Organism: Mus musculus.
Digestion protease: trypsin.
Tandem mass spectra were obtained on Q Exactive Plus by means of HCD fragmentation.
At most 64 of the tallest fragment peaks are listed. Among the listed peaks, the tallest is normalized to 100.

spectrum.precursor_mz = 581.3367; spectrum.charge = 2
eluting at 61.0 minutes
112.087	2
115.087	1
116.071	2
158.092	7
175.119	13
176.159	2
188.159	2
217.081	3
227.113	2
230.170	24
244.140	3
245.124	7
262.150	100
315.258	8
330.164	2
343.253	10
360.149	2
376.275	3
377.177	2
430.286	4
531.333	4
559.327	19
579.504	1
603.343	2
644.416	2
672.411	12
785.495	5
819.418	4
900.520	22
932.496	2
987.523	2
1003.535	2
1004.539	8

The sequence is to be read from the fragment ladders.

Precursor neutral mass is 1160.659 Da (m/z 581.3367, charge state 2+).

y fragments, read from the C-terminus, starting with one water and one proton (19.018):
y1 175.119: +156.101 = R
y2 262.150: +87.031 = S
y3 377.177: +115.027 = D
y5 603.343: +226.166 = a gap consistent with L/I + L/I
y7 819.418: +216.075 = a mass that would fit D + T, or E + S
Between the last y ion and the whole peptide (MH+): 342.25 = L/I with the terminal +229.16

Series: b; read from: N-terminus; start: a proton (1.007):
b1 343.253: +342.246 = L/I with the terminal +229.16
b2 430.286: +87.033 = S
b3 559.327: +129.041 = E
b4 672.411: +113.084 = L/I
b5 785.495: +113.084 = L/I
b6 900.520: +115.025 = D
From the last b ion up to MH+ less water: 243.14 = a mass that would fit R + S

For the matched peptide, [TMT6plex]-ISEIIDSR, the calculated mass is 1160.660 Da. The steps do not tell L from I, so the letters chosen there are not shown by the ladders.

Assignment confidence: 99%
Matched peaks: 175.119 y1+, 262.150 y2+, 377.177 y3+, 603.343 y5+, 819.418 y7+, 343.253 b1+, 430.286 b2+, 559.327 b3+, 672.411 b4+, 785.495 b5+, 900.520 b6+, 158.092 y1-NH3+, 244.140 y2-H2O+, 245.124 y2-NH3+, 360.149 y3-NH3+, 315.258 a1+, 531.333 a3+, 644.416 a4+, 217.081 int. SE, 330.164 int. SEI, 112.087 Imm-R-NH3, 230.170 intact tag